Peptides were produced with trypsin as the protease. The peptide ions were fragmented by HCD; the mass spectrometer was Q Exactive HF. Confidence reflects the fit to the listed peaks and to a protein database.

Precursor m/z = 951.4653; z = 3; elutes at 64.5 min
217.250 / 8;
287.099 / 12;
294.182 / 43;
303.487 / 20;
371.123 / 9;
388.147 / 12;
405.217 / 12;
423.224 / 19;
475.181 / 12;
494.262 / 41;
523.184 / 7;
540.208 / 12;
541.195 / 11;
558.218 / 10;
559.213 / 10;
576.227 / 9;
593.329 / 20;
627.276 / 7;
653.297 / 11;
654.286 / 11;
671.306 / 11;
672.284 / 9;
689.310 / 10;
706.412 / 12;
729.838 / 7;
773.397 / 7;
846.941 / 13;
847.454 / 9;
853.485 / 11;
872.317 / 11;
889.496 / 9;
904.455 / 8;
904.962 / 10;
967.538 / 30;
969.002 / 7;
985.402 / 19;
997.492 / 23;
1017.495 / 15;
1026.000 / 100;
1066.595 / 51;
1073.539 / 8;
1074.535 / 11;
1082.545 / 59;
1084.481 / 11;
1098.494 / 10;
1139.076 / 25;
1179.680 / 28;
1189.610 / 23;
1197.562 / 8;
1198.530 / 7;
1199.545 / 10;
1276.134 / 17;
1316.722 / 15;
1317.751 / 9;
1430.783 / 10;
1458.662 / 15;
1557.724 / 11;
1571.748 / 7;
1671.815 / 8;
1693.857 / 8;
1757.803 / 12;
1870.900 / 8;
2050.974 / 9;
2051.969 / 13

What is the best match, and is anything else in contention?
1) STNGDTLLGGEDFDNHIVNFLVAEFK (confident)

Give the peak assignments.
m/z 1026.000: y18++
m/z 1082.545: y19++
m/z 1066.595: y9+
m/z 294.182: y2+
m/z 494.262: y4+
m/z 967.538: y8+
m/z 1179.680: y10+
m/z 1139.076: y20++
m/z 1189.610: y21++
m/z 997.492: y17++
m/z 593.329: y5+
m/z 423.224: y3+
m/z 1316.722: y11+
m/z 1017.495: y18-NH3++
m/z 2051.969: y18+ 13C
m/z 846.941: y14++
m/z 475.181: b5+
m/z 405.217: y3-H2O+
m/z 287.099: internal NGD
m/z 706.412: y6+
m/z 388.147: internal TNGD
m/z 671.306: b7-H2O+
m/z 853.485: y7+
m/z 1430.783: y12+
m/z 904.962: y15++ 13C
m/z 558.218: b6-H2O+
m/z 689.310: b7+
m/z 576.227: b6+
m/z 672.284: b7-NH3+
m/z 2050.974: y18+
m/z 1073.539: y19-H2O++
m/z 904.455: y15++
m/z 773.397: y13++